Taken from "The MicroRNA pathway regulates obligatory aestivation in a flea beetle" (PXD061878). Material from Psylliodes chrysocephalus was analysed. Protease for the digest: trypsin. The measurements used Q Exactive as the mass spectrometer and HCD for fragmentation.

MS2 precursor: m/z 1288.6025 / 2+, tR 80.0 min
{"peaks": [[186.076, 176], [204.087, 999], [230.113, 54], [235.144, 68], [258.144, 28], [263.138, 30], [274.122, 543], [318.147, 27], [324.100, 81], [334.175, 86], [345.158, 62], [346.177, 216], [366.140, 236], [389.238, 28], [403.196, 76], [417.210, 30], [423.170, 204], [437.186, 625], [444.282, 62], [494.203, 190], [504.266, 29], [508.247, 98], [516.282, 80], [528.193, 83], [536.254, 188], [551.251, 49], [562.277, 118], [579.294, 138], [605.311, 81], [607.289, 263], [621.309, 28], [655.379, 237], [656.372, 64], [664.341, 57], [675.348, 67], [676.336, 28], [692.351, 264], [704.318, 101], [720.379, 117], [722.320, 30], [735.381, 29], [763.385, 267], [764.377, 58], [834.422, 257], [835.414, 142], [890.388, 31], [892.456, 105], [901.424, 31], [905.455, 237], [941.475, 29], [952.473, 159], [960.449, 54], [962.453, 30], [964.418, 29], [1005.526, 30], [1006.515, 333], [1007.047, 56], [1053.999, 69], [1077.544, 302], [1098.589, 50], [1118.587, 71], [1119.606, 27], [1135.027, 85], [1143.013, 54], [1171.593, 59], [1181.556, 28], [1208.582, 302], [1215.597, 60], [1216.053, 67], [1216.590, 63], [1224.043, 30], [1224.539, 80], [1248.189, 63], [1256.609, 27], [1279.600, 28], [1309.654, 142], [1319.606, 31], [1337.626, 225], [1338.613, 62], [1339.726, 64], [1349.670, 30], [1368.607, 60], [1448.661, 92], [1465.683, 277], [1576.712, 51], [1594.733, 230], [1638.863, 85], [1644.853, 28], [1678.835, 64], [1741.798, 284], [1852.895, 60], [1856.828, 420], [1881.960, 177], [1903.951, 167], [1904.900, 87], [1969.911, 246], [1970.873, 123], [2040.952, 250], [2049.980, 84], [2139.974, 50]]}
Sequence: LC[+57.0215]YVALDFEQEMATAAASTS[+27.9949]LEK (0.85)
Mods: carbamidomethylation on C2 and formylation on S20
Molecular formula: C111H174N26O40S2
Theoretical neutral mass: 2575.1822 Da
Bonds covered: 19 of 22
Protein: Actin (PSYICH_LOCUS1990, A0A9P0G364)
Residues: 217-239
Precursor neutral mass: 2575.190 Da
Order not shown by the fragments: L1-C2, L21-K23
Fragment annotation:
y3: 389.238
y4: 504.266
y5: 605.311
y6: 692.351
y7: 763.385
y8: 834.422
y9: 905.455
y10: 1006.515
y11: 1077.544
y12: 1208.582
y13: 1337.626
y14: 1465.683
y15: 1594.733
y16: 1741.798
y17: 1856.828
y18: 1969.911
y19: 2040.952
b2: 274.122
b3: 437.186
b4: 536.254
b5: 607.289
b6: 720.379
b7: 835.414
b11: 1368.607
y2-H2O: 258.144
y13-H2O: 1319.606
y14-NH3: 1448.661
y15-H2O: 1576.712
a5: 579.294
parent-H2O(2+): 1279.600
internal AAS: 230.113
internal YV-CO: 235.144
internal YV: 263.138
internal C[+57.0215]Y: 324.100
internal YVA: 334.175
internal C[+57.0215]YV: 423.170